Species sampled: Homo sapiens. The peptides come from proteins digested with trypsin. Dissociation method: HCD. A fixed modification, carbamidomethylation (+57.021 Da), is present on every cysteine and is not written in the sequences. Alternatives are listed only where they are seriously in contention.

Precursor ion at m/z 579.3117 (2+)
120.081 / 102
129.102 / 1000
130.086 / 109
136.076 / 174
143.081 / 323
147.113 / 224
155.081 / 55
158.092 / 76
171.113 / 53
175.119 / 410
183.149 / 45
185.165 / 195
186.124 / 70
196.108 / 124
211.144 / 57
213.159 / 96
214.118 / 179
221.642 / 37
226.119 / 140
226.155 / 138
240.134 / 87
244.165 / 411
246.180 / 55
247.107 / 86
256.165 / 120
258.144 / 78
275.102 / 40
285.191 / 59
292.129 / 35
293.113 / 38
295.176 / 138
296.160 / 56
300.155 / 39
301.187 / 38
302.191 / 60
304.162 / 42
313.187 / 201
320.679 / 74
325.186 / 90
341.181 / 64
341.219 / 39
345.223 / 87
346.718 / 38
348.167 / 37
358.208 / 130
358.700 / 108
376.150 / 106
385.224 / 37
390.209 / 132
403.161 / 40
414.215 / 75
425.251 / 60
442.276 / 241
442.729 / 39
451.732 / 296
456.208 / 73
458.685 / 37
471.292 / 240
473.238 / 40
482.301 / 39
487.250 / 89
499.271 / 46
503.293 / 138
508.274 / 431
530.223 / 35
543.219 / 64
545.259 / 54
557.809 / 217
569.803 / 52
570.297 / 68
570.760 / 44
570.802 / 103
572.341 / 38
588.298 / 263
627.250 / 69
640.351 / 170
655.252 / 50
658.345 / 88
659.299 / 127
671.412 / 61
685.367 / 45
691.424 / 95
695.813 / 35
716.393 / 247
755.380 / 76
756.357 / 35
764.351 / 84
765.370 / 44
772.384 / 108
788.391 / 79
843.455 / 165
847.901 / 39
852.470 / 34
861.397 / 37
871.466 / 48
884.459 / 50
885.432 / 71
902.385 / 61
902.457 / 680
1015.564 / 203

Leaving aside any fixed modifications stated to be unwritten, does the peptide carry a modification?
Yes, the peptide bears carbamylation on the N-terminus.

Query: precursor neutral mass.
1156.609 Da [(m/z − 1.00728) × 2].

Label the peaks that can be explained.
147.113 y1, 244.165 y2, 358.208 y3, 487.250 y4, 588.298 y5, 716.393 y6, 358.700 y6^2+, 902.457 y8, 451.732 y8^2+, 508.274 y9^2+, 143.081 b1, 256.165 b2, 313.187 b3, 129.102 y1-H2O, 130.086 y1-NH3, 226.155 y2-H2O, 341.181 y3-NH3, 414.215 y7-H2O^2+, 885.432 y8-NH3, 442.729 y8-H2O^2+, 499.271 y9-H2O^2+, 295.176 b3-H2O, 285.191 a3, 570.802 precursor-NH3^2+, 300.155 LGE internal, 473.238 KTEN internal

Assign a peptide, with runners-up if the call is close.
[Carbamyl]-VLGEKTENPK [0.99]

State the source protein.
Glycodelin (PAEP, P09466), residues 89 to 98.

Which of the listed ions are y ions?
y1, y2, y3, y4, y5, y6, y8 and y9.